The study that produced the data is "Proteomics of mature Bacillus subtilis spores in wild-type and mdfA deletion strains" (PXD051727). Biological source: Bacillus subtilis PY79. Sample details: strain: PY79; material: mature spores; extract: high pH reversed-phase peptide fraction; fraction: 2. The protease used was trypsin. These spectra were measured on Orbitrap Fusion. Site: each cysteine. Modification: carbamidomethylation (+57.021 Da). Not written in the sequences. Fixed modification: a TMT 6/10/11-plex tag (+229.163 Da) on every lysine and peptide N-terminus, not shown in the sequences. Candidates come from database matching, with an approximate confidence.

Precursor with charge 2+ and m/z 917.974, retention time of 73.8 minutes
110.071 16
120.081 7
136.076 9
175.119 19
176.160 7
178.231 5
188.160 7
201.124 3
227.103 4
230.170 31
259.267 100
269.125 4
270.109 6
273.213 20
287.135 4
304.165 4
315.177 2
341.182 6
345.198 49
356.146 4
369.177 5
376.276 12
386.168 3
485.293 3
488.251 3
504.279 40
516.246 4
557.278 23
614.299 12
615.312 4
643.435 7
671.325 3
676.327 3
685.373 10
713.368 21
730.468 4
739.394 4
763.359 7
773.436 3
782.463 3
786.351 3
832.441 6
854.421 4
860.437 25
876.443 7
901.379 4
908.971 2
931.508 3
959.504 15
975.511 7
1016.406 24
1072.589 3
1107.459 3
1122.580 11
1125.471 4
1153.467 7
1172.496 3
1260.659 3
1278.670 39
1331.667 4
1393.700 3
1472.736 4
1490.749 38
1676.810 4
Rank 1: DPDGVFVLSGDSLER
Confidence: very high, 99%
Modifications: only the fixed ones | Elemental formula: C77[13C]4H128N19[15N]O28 | Monoisotopic mass: 1833.9311 Da | Matched intensity: 60% | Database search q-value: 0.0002
Assigned peaks:
120.08 → imm F
175.12 → y1
201.12 → int(LS)
230.17 → cleaved tag
270.11 → int(PDG)
287.14 → y2-NH3
304.17 → y2
345.20 → b1
369.18 → int(PDGV)
504.28 → y4
516.25 → int(PDGVF)
557.28 → b3
614.30 → b4
615.31 → int(PDGVFV)
676.33 → y6
685.37 → a5
713.37 → b5
763.36 → y7
832.44 → a6
860.44 → b6
876.44 → y8
908.97 → precursor-H2O++
931.51 → a7
959.50 → b7
975.51 → y9
1072.59 → b8
1122.58 → y10
1260.66 → y12-H2O
1278.67 → y12
1331.67 → b11
1393.70 → y13
1472.74 → y14-H2O
1490.75 → y14